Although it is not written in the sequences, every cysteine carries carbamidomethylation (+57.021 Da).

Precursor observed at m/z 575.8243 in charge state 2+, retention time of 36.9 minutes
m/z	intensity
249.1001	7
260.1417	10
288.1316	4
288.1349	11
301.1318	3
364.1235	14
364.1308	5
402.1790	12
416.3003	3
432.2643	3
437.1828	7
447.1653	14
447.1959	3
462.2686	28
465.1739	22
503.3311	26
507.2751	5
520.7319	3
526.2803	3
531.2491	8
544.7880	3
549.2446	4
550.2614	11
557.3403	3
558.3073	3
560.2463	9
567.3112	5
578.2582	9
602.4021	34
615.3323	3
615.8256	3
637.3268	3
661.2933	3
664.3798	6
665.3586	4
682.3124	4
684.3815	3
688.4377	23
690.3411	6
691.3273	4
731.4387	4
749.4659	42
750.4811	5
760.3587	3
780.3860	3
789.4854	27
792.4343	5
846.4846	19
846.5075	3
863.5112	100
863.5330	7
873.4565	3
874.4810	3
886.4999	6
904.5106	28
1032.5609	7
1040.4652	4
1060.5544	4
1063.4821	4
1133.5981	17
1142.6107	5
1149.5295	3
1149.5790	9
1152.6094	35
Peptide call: TWNFVSLKR (confident)
Modifications: none
Monoisotopic mass: 1149.6295 Da
Mass error: +4.0 ppm
Matched intensity: 41%
Cleavages seen: 5 of 8
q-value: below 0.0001
Protein match: SnoaL-like domain-containing protein (D1632_09170, A0A3M7LCG9)
Protein positions: 92-100
Observed mass: 1149.634 Da
Order not fixed by the main ion series: T1-W2, L7-R9
Peak labels:
249.1001	7	?
260.1417	10	a2
288.1316	4	?
288.1349	11	b2
301.1318	3	internal WN
364.1235	14	?
364.1308	5	?
402.1790	12	b3
416.3003	3	y3
432.2643	3	y7 2+
437.1828	7	?
447.1653	14	?
447.1959	3	?
462.2686	28	?
465.1739	22	?
503.3311	26	y4
507.2751	5	?
520.7319	3	?
526.2803	3	?
531.2491	8	?
544.7880	3	?
549.2446	4	b4
550.2614	11	?
557.3403	3	?
558.3073	3	?
560.2463	9	?
567.3112	5	precursor-NH3 2+
578.2582	9	?
602.4021	34	y5
615.3323	3	?
615.8256	3	?
637.3268	3	?
661.2933	3	?
664.3798	6	?
665.3586	4	?
682.3124	4	?
684.3815	3	?
688.4377	23	?
690.3411	6	?
691.3273	4	?
731.4387	4	?
749.4659	42	y6
750.4811	5	?
760.3587	3	?
780.3860	3	?
789.4854	27	?
792.4343	5	?
846.4846	19	y7-NH3
846.5075	3	?
863.5112	100	y7
863.5330	7	?
873.4565	3	?
874.4810	3	?
886.4999	6	?
904.5106	28	?
1032.5609	7	y8-NH3
1040.4652	4	?
1060.5544	4	?
1063.4821	4	?
1133.5981	17	?
1142.6107	5	?
1149.5295	3	?
1149.5790	9	?
1152.6094	35	?

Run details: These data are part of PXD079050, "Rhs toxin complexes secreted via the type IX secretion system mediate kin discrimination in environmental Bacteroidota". The sample under study is from Chryseobacterium nematophagum. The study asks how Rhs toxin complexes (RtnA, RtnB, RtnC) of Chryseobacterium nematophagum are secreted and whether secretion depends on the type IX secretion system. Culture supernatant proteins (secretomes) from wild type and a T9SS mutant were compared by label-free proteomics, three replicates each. Recorded for this sample: material: culture supernatant (secreted proteins); time: overnight culture; extract: TCA precipitation. The enzyme used for digestion was trypsin. Instrument = timsTOF HT.